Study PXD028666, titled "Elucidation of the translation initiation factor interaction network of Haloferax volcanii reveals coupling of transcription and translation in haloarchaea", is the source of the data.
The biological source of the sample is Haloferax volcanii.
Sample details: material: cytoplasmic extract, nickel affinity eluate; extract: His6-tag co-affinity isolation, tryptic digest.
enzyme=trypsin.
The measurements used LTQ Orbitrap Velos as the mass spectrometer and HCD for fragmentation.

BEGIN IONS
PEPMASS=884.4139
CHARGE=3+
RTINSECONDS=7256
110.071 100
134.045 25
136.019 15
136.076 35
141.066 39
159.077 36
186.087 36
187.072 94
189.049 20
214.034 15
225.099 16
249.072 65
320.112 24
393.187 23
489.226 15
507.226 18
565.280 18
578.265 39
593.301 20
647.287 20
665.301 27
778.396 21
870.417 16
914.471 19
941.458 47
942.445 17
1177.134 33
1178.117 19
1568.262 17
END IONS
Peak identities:
  134.045 y1 +D
  249.072 y2 +D
  320.112 y3 +A
  186.087 b2 +AN
  507.226 b5 +PSH
  578.265 b6 +A
  665.301 b7 +S
  778.396 b8 +L
  941.458 b9 +Y
  489.226 b5-18
  647.287 b7-18
  141.066 int(AS-18)
  159.077 int(AS)
  187.072 int(GE)
  225.099 int(SH)
  393.187 int(PSHA)
  593.301 int(PSHASL)
  110.071 H immonium
  136.076 Y immonium
Call: ANPSHASLYNALQDVLHSVQGEADD
Estimated probability: 90%
Modified residues: none
Elemental formula: C112H171N33O42
Theoretical neutral mass: 2650.2259 Da
Precursor mass error: -2.3 ppm
Intensity explained: 79%
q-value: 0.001
Measured neutral mass: 2650.220 Da
Cleavage: one end was not made by the enzyme
Order not fixed by the main ion series: A1-N2, P3-H5, N10-E22